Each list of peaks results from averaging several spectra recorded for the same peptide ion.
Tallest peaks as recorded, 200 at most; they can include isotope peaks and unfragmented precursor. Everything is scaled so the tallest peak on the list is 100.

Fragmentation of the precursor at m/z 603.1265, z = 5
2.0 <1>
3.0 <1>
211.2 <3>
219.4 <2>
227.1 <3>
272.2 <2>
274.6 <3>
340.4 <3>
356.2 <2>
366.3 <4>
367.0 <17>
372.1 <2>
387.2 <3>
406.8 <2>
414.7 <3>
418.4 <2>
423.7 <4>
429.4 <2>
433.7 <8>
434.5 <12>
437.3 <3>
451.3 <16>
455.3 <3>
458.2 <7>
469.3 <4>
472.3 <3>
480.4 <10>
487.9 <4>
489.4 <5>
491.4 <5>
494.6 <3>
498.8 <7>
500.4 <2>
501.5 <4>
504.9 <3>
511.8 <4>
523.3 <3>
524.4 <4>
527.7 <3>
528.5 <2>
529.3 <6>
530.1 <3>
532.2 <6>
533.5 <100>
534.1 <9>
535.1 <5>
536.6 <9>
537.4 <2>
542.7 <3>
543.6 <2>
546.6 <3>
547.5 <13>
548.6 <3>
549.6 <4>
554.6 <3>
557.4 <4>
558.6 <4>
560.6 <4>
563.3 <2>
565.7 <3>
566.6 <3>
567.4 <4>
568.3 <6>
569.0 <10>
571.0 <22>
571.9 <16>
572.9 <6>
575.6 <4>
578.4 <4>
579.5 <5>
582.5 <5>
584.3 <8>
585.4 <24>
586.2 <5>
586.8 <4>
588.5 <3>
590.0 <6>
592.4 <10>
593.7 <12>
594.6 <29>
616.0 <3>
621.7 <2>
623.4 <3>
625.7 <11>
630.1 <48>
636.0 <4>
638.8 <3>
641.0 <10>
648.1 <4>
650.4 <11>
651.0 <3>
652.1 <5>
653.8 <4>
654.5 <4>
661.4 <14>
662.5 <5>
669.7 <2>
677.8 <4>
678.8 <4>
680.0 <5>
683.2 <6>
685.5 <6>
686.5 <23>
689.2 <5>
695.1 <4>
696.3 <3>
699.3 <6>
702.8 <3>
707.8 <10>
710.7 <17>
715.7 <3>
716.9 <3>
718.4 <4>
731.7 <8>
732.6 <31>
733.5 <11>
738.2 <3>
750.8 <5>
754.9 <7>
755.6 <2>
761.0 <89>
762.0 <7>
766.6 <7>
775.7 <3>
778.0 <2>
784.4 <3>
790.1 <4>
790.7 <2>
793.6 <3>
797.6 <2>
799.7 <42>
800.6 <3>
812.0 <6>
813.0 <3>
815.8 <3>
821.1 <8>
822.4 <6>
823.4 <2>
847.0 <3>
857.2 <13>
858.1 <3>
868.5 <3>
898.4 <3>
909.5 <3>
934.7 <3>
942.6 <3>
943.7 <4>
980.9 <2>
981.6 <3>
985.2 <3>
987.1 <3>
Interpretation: [iTRAQ8plex]-Q[Deamidated]LNAPLEEVDPEIADIIEHEK[iTRAQ8plex]
Confidence: probable, 85%
Close rivals: [iTRAQ8plex]-QLN[Deamidated]APLEEVDPEIADIIEHEK[iTRAQ8plex] (outside chance, 15%)
PTMs: an iTRAQ 8-plex tag on the N-terminus, deamidation on Q1 and an iTRAQ 8-plex tag on K21
Elemental formula: C119[13C]14H215N31[15N]2O45
Calculated monoisotopic mass: 3010.5960 Da
Matched intensity: 44%
Cleavages seen: 11 of 20
From protein: Serine hydroxymethyltransferase 1, mitochondrial (SHM1, Q9SZJ5)
Species: Arabidopsis thaliana
Marked peaks (best match): 533.5 [y11+++], 761.0 [y17+++], 630.1 [y8++], 799.7 [y11++], 732.6 [b4], 594.6 [y7++], 686.5 [y9++], 367.0 [b4++], 451.3 [y1], 661.4 [b3], 857.2 [y12++], 547.5 [b2], 434.5 [b1], 733.5 [b4 isotope], 480.4 [y5++], 821.1 [b12++], 662.5 [b3 isotope], 548.6 [b2 isotope]

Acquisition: Sampled organism(s): Arabidopsis thaliana. The technique used to fragment the peptides was CID. Fragment masses are of low resolution, good to about 0.5 m/z.